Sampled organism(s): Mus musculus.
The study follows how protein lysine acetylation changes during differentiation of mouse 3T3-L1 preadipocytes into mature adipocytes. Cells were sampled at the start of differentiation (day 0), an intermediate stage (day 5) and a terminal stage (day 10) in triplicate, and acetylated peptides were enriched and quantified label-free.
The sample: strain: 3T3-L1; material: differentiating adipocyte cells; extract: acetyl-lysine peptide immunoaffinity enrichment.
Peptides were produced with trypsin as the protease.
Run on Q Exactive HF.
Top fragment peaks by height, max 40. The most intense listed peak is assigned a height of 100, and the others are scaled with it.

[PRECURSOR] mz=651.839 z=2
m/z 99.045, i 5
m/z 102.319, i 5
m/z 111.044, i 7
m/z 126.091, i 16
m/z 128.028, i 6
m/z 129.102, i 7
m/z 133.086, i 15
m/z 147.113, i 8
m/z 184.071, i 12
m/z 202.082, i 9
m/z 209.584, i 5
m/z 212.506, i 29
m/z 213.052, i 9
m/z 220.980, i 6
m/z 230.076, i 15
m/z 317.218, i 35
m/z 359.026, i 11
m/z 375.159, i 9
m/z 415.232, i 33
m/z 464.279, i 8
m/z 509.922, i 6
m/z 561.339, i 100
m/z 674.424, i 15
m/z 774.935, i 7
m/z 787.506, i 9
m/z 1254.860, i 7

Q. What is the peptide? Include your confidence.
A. NDNGDLLPFK(+42.01)K
Confidence: 99%

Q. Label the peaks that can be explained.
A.
126.091: imm(K(ac)-NH3)
129.102: y(1)-H2O
147.113: y(1)
202.082: a(2)
213.052: b(2)-NH3
230.076: b(2)
317.218: y(2)
415.232: int. PFK(+42.01)
561.339: y(4)
674.424: y(5)
787.506: y(6)